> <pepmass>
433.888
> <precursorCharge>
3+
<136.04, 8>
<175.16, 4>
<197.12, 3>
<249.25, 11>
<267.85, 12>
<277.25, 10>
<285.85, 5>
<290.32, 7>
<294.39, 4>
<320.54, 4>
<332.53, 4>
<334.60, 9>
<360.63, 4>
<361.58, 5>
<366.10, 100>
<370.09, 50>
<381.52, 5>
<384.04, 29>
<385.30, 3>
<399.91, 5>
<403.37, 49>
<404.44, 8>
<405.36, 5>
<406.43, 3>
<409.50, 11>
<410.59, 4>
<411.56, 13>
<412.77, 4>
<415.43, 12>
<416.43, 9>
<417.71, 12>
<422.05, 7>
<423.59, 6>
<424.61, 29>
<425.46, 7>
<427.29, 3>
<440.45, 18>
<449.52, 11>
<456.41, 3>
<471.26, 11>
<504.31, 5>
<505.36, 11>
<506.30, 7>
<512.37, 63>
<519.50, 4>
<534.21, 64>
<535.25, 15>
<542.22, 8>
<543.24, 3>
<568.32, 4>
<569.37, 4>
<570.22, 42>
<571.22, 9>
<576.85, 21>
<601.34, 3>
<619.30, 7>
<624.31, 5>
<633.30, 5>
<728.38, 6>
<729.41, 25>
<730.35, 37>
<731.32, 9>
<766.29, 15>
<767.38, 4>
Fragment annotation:
175.16 y1 +R
403.37 y3 +LD
534.21 y4 +M
267.85 y4²⁺
633.30 y5 +V
730.35 y6 +P
366.10 y6²⁺
415.43 y7²⁺ +V
512.37 y9²⁺ +GH
576.85 y10²⁺ +E
471.26 b4
570.22 b5 +V
334.60 b6²⁺ +P
766.29 b7 +V
384.04 b7²⁺
449.52 b8²⁺ +M
440.45 b8-H2O²⁺
404.44 y3 isotope
535.25 y4 isotope
571.22 b5 isotope
731.32 y6 isotope
767.38 b7 isotope
Best candidate: FEGHVPVMLDR
Probability: 99%
Formula: C58H90N16O16S
Monoisotopic mass: 1298.6441 Da
Intensity explained: 62%
Cleavages seen: 8 of 10
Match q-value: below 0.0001
Protein match: Disks large 1 tumor suppressor protein (BEMITA_LOCUS1942, A0A9P0A353)
Residues: 229-239
Organism: Bemisia tabaci

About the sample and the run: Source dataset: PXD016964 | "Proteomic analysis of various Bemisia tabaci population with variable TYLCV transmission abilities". The sample comes from Bemisia tabaci. Recorded for this sample: material: whole adult insects; medium: cotton seedlings. The proteins underwent trypsin digestion. Spectra were acquired on LTQ Orbitrap Velos. Fragment masses are of low resolution, good to about 0.5 m/z.